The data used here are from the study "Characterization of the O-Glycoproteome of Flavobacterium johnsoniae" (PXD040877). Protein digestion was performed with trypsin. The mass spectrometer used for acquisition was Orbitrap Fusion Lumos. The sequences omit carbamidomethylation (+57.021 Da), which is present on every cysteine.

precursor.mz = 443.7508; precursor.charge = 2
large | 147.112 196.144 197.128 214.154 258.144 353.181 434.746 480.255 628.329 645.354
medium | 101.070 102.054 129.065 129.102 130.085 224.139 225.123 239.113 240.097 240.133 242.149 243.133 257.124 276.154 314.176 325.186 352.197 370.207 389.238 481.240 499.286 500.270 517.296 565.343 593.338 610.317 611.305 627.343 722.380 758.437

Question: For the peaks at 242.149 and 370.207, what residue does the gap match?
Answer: With a residue mass of 128.059, glutamine (Q) matches the gap of 128.058.

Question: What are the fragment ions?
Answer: 101.07 a1 | 102.05 Imm-E | 129.10 y1-H2O | 130.09 y1-NH3 | 147.11 y1 | 214.15 a2 | 224.14 b2-H2O | 225.12 b2-NH3 | 242.15 b2 | 243.13 internal-LE | 257.12 internal-QQ | 258.14 y2-H2O | 276.15 y2 | 314.18 y5-H2O++ | 352.20 b3-H2O | 353.18 b3-NH3 | 370.21 b3 | 389.24 y3 | 434.75 p-H2O++ | 480.26 b4-H2O | 481.24 b4-NH3 | 499.29 y4-H2O | 500.27 y4-NH3 | 517.30 y4 | 593.34 b5-H2O | 627.34 y5-H2O | 628.33 y5-NH3 | 645.35 y5 | 722.38 b6-H2O | 758.44 y6

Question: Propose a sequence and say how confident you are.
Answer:
1) QIQQLEK [0.99]

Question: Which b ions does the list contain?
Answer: b2 and b3.

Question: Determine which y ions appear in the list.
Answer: y1, y2, y3, y4, y5 and y6.

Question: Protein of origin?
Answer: Probable ATP-binding protein YbiT (Fjoh_1860, A5FIR9), residues 579 to 585; it is shared, with other genes numbering 1.